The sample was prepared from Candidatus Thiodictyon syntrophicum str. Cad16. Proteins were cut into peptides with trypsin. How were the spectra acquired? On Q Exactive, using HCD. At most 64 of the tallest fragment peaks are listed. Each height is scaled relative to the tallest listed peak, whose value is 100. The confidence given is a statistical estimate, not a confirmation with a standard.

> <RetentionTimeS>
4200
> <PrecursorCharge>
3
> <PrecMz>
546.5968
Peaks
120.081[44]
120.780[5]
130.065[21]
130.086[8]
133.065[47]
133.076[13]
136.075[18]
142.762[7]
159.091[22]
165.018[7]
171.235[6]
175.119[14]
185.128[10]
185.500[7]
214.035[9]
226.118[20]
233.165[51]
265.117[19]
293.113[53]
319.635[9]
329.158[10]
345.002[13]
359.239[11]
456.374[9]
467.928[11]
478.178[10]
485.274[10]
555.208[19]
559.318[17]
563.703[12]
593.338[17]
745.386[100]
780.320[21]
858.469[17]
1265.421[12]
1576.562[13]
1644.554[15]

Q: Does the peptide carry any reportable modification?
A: No modification to report.

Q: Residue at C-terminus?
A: Arginine (R).

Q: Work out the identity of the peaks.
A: 175.119 = y(1); 359.239 = y(3); 559.318 = y(5); 745.386 = y(7); 858.469 = y(8); 293.113 = b(2); 555.208 = b(4); 780.320 = b(6); 265.117 = a(2); 185.128 = int AL; 226.118 = int PQ; 120.081 = immonium F; 136.075 = immonium Y

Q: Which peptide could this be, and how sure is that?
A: YEFDPQIGEAEALR (99%)